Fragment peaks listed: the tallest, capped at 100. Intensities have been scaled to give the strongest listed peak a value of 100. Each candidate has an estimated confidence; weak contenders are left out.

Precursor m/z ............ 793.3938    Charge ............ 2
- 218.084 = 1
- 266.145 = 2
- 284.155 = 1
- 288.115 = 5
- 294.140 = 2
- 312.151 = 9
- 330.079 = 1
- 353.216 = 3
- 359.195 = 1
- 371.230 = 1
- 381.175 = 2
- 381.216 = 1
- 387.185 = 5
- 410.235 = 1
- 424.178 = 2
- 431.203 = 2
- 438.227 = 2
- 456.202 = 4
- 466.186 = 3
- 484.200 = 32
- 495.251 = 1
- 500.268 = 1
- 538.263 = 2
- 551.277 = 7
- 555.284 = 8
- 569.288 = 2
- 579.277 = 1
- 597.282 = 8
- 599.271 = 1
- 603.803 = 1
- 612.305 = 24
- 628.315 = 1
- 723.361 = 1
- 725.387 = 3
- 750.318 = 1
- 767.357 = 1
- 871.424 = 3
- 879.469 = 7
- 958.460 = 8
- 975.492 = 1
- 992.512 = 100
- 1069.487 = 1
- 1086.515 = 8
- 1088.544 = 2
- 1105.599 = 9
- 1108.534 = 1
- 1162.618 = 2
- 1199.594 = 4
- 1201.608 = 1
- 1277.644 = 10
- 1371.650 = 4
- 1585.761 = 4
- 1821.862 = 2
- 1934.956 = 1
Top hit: SEAVLQSSEFAVYR
Certainty: strong, 90%
Formula: C70H108N18O24 | Calculated mass: 1584.7784 Da | Precursor mass error: -3.4 ppm | Share of listed intensity explained: 11% | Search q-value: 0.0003 | Observed mass: 1584.773 Da | Order taken from the database: S1-A3, S8-R14
What each peak is:
871.424 → y7
958.460 → y8
1086.515 → y9
1199.594 → y10
288.115 → b3
387.185 → b4
500.268 → b5
1069.487 → y9-NH3

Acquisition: Biological source: Mus musculus. Sample conditions: material: sperm from caudal epididymis; time: 8 weeks old; multiplexed genotypes: Tmem232 knockout and wild type. Protease for the digest: trypsin. The mass spectrometer was timsTOF Pro. Processing: isotope clusters collapsed and converted to charge 1; other peaks left as measured.